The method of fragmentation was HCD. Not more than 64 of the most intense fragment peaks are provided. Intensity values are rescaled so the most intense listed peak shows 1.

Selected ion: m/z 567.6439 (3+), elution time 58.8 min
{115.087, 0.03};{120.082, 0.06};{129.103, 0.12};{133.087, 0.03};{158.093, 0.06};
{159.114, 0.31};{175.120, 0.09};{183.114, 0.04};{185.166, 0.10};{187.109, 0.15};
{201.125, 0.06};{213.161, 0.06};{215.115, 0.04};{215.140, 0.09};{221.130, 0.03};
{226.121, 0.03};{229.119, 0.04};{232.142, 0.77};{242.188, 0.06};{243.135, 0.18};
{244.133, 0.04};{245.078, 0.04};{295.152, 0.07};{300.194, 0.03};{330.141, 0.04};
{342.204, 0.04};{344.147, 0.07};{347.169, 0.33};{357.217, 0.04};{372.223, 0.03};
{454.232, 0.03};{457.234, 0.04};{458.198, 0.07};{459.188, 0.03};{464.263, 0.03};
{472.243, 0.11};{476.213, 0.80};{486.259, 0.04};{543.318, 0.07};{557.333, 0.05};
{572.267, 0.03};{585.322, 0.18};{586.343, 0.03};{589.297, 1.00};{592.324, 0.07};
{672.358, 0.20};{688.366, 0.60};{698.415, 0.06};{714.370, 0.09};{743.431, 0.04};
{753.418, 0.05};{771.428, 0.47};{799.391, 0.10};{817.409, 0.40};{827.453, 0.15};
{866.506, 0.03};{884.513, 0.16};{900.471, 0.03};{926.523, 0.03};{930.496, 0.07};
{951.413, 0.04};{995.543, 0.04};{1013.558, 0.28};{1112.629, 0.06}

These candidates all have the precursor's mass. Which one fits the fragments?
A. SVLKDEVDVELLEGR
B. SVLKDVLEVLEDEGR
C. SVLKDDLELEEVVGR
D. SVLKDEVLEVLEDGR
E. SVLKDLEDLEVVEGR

Best fit: D
Count of matched b and y ions: 8 for A, 8 for B, 10 for C, 17 for D and 8 for E.

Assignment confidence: 99%
Fragment annotation:
* 158.093 = y1-NH3
* 159.114 = a2
* 175.120 = y1
* 185.166 = internal VL-CO
* 187.109 = b2
* 201.125 = internal EV-CO
* 213.161 = internal VL
* 215.115 = y2-NH3
* 215.140 = internal LE-CO
* 229.119 = internal EV
* 232.142 = y2
* 242.188 = internal LK
* 243.135 = internal LE
* 244.133 = internal KD
* 245.078 = internal DE
* 295.152 = y5++
* 300.194 = b3
* 330.141 = y3-NH3
* 342.204 = internal EVL
* 344.147 = internal DEV
* 347.169 = y3
* 357.217 = internal LKD
* 457.234 = y8-NH3++
* 458.198 = y4-H2O
* 459.188 = y4-NH3
* 472.243 = internal KDEV
* 476.213 = y4
* 486.259 = internal LKDE
* 543.318 = b5
* 572.267 = y5-NH3
* 589.297 = y5
* 672.358 = b6
* 688.366 = y6
* 743.431 = a7
* 753.418 = b7-H2O
* 771.428 = b7
* 817.409 = y7
* 866.506 = b8-H2O
* 884.513 = b8
* 930.496 = y8
* 995.543 = b9-H2O
* 1013.558 = b9
* 1112.629 = b10